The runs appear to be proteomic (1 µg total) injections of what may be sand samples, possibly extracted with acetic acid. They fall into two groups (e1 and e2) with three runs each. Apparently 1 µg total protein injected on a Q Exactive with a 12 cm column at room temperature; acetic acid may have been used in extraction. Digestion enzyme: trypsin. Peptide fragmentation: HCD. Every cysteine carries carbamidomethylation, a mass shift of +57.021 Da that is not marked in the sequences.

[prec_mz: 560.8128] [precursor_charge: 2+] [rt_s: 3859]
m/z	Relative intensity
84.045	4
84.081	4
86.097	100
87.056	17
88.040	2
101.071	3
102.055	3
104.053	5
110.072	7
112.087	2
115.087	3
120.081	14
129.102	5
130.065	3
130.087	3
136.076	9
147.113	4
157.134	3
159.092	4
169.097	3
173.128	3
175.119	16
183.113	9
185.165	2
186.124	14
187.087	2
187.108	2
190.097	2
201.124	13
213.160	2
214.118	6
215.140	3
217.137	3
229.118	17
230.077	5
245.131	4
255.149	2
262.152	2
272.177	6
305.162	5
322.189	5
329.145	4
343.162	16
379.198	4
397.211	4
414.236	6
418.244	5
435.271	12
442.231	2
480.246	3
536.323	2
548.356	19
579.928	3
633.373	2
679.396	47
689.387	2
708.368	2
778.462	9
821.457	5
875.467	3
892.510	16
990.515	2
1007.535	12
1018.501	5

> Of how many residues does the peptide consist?
Number of residues: 9.

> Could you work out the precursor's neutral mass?
Evaluating 2 × (m/z − 1.00728) gives 1119.611 Da.

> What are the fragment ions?
86.097 [imm. L/I], 87.056 [imm. N], 88.040 [imm. D], 104.053 [imm. M], 112.087 [imm. R-NH3], 120.081 [imm. F], 175.119 [y1], 186.124 [internal-NV-CO], 201.124 [a2], 214.118 [internal-NV], 217.137 [internal-MI-CO], 229.118 [b2], 230.077 [internal-DN], 245.131 [internal-MI], 305.162 [y2-NH3], 322.189 [y2], 329.145 [internal-DNV], 343.162 [b3], 414.236 [a4], 418.244 [y3-NH3], 435.271 [y3], 442.231 [b4], 548.356 [y4], 679.396 [y5], 778.462 [y6], 892.510 [y7], 990.515 [y8-NH3], 1007.535 [y8]

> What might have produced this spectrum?
LDNVMILFR, 99%

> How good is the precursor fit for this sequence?
From the calculated m/z, 560.8128, an error of 0.0 ppm follows.

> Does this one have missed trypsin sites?
No.

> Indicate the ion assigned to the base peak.
Peak m/z 86.097 -> imm. L/I: the immonium ion of leucine or isoleucine.